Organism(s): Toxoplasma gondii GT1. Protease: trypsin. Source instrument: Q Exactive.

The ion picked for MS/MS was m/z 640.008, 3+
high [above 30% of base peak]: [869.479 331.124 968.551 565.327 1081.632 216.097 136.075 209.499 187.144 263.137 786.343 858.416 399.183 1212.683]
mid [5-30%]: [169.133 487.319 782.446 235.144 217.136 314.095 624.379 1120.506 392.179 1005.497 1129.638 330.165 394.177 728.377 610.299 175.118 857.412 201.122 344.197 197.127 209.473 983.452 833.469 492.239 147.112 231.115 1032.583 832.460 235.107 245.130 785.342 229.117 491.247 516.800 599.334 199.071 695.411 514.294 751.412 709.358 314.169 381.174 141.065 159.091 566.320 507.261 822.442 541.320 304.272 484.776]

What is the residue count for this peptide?
Number of residues: 18.

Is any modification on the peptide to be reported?
No, none to report.

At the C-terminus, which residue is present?
The residue is lysine (K).

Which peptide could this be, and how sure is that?
TNDIYVMLVSSAHGVALK, 0.99

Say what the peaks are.
147.112 y1 | 487.319 y5 | 624.379 y6 | 695.411 y7 | 782.446 y8 | 869.479 y9 | 968.551 y10 | 484.776 y10^2 | 1081.632 y11 | 541.320 y11^2 | 1212.683 y12 | 216.097 b2 | 331.124 b3 | 199.071 b2-17 | 314.095 b3-17 | 344.197 int(VML) | 392.179 int(DIY) | 394.177 int(YVM) | 491.247 int(DIYV) | 507.261 int(IYVM) | 136.075 immonium Y

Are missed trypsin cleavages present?
Missed cleavages: none.